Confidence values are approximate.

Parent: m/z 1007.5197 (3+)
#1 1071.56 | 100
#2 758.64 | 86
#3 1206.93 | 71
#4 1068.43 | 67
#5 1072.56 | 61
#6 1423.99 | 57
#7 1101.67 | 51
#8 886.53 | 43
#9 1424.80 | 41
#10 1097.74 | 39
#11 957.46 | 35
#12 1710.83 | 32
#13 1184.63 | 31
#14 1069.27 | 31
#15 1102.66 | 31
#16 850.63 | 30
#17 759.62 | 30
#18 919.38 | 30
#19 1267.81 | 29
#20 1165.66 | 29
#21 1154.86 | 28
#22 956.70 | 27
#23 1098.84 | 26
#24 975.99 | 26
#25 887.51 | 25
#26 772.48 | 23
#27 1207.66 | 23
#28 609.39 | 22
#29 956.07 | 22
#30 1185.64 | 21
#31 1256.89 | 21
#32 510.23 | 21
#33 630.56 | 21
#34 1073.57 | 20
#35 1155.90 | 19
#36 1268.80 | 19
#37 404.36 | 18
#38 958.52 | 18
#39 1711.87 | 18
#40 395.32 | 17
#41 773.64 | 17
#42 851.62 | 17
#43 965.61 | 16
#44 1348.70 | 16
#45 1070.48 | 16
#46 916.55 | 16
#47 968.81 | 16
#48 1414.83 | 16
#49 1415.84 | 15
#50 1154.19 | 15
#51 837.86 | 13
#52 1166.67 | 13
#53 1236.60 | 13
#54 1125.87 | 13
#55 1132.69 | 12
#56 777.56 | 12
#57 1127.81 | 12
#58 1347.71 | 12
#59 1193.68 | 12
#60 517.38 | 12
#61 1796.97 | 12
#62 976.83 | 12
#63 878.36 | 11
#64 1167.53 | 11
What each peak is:
395.32: y3 +GYR
510.23: y4 +D
609.39: y5 +V
772.48: y6 +Y
886.53: y7 +N
957.46: y8 +A
1071.56: y9 +N
1184.63: y10 +I
1347.71: y11 +Y
404.36: b1 +[+304.2054]-V
517.38: b2 +I
630.56: b3 +L
758.64: b4 +Q
968.81: b6 +PL
1097.74: b7 +E
1154.86: b8 +G
1267.81: b9 +I
837.86: b13²⁺
919.38: b14²⁺ +Y
975.99: b15²⁺ +I
1068.43: b17²⁺ +NA
1206.93: b19²⁺ +NY
1423.99: b23²⁺
1414.83: b10 or b23-H2O²⁺
759.62: b4 M+1
887.51: y7 M+1
958.52: y8 M+1
1072.56: y9 M+1
1098.84: b7 M+1
1155.90: b8 M+1
1185.64: y10 M+1
1268.80: b9 M+1
Peptide: [+304.2054]-VILQPLEGIM[+15.9949]GSDYINANYVDGYR
Confidence in the match: 99%
Close rivals: -
Mods: an iTRAQ 8-plex tag on the N-terminus and oxidation on M10
Monoisotopic mass: 3019.5268 Da
Intensity explained: 62%
Bonds covered: 18 of 23
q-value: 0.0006
Residues the ladder does not order: P5-L6, M10-D13, G22-Y23

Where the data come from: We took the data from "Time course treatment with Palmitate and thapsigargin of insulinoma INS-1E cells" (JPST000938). The sample originates from Rattus rattus. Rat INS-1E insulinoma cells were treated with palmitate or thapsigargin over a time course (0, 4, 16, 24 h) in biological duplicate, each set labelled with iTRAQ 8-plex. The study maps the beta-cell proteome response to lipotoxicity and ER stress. Conditions of this sample: material: INS-1E insulinoma cells; strain: INS-1E. The protein sample was treated with trypsin for digestion. MS instrument: LTQ Orbitrap Velos | fragmentation: CID. Low-resolution MS/MS; allow 0.5 m/z on fragment masses.